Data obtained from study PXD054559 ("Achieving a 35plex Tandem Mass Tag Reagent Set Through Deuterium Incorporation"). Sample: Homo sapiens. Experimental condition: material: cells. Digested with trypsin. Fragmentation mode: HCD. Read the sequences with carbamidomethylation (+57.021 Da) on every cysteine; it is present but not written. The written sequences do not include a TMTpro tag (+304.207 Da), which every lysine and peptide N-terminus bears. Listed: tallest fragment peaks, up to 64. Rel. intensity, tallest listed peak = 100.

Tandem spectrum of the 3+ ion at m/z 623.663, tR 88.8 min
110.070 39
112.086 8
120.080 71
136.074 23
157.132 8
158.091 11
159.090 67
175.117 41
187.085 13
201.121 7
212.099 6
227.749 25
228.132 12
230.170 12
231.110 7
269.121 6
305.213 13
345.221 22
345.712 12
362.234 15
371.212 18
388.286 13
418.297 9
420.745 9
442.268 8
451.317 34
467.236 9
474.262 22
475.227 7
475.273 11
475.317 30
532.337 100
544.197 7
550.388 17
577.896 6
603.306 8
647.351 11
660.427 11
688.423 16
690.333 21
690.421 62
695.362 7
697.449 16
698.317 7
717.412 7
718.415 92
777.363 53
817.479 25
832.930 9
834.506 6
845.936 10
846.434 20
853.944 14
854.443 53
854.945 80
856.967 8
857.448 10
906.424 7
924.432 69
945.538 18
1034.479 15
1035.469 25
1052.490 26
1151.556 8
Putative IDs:
* GLGWVQFSSEEGLR (prob. 99%)
Intensity explained: 59%
Peak assignments: 112.09 = imm R-NH3, 120.08 = imm F, 158.09 = y1-NH3, 159.09 = imm W, 175.12 = y1, 228.13 = int. VQ, 305.21 = cleaved tag, 345.22 = y3, 362.23 = b1, 474.26 = y4, 475.32 = b2, 532.34 = b3, 603.31 = y5, 690.33 = y6, 690.42 = a4, 718.42 = b4, 777.36 = y7, 817.48 = b5, 906.42 = y8-H2O, 924.43 = y8, 945.54 = b6, 1034.48 = y9-H2O, 1035.47 = y9-NH3, 1052.49 = y9, 1151.56 = y10